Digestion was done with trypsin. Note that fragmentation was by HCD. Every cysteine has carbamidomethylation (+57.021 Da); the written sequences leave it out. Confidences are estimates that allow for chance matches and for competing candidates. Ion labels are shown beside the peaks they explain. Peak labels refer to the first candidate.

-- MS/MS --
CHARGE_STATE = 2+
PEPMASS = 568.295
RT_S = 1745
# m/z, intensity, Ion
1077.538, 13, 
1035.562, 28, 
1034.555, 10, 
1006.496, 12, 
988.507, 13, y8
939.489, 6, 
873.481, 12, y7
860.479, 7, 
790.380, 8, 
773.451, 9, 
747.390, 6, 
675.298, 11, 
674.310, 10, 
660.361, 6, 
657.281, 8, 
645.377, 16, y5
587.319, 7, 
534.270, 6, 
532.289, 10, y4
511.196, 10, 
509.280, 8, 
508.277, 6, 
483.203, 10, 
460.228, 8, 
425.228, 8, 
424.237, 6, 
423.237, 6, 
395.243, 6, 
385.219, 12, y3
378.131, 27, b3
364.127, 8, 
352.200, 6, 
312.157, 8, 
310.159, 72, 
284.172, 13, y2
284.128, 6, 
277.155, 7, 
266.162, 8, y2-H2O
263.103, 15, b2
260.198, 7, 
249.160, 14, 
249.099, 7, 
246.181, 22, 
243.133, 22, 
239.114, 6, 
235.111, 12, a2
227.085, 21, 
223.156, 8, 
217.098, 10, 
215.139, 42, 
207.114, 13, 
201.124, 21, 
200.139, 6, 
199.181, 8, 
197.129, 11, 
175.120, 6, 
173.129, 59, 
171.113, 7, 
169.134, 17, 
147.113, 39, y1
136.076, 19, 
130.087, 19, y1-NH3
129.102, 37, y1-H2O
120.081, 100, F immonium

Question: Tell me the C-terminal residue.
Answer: K, lysine.

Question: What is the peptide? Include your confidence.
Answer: FDDILFTHK [99%]

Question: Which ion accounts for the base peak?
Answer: m/z 120.081 is assigned as F immonium, that is, the immonium ion of phenylalanine.